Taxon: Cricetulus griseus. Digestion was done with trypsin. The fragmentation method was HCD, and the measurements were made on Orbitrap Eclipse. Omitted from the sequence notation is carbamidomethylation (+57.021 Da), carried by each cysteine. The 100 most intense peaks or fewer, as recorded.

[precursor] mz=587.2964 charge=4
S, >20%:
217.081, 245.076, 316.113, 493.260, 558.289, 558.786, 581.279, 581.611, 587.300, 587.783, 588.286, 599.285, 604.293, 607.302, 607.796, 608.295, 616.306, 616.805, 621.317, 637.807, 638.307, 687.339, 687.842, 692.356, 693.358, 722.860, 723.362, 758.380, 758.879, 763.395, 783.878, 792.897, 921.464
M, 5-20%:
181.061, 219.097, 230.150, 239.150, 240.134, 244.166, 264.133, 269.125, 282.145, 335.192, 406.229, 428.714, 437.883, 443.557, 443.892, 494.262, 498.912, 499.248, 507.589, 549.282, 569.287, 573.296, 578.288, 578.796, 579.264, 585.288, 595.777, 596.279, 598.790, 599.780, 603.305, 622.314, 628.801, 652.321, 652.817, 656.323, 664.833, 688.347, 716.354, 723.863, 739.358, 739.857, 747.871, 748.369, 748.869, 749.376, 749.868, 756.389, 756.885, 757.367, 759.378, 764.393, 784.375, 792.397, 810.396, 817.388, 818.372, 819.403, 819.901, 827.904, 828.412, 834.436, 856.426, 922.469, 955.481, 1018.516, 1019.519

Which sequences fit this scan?
QKTGQEYKPGNPPSAAAQSASTK (confident, 99%)

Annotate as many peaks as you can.
y3 335.192; y4 406.229; y5 493.260; y6 621.317; y7 692.356; y8 763.395; y9 834.436; y10 921.464; y11 1018.516; y12²⁺ 558.289; y16²⁺ 756.389; b11²⁺ 616.306; b12²⁺ 664.833; b12³⁺ 443.557; b14²⁺ 756.885; b15²⁺ 792.397; b16²⁺ 827.904; y2-H2O 230.150; y6-H2O 603.305; y6-NH3 604.293; y12-H2O²⁺ 549.282; b2-H2O 239.150; b2-NH3 240.134; b7-H2O 817.388; b7-NH3 818.372; b11-H2O²⁺ 607.302; b11-NH3²⁺ 607.796; b12-NH3²⁺ 656.323; b14-H2O²⁺ 747.871; b15-NH3²⁺ 783.878; b16-NH3²⁺ 819.403; p⁴⁺ 587.300; int(PPS-H2O) 264.133; int(PGN) 269.125; int(PPS) 282.145; b12³⁺ iso1 443.892; y5 iso1 494.262; y12²⁺ iso1 558.786; b11-NH3²⁺ iso1 608.295; b11²⁺ iso1 616.805; y7 iso1 693.358; b14-H2O²⁺ iso1 748.369; b14-H2O²⁺ iso2 748.869; b14-H2O²⁺ iso3 749.376; y8 iso1 764.393; b15-NH3²⁺ iso1 784.375; b16-NH3²⁺ iso1 819.901; b16²⁺ iso1 828.412; y10 iso1 922.469; y11 iso1 1019.519

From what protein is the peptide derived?
Bifunctional glutamate/proline--tRNA ligase (EPRS1, Q7SIA2), residues 792 to 814; number of other genes with the same peptide: 1.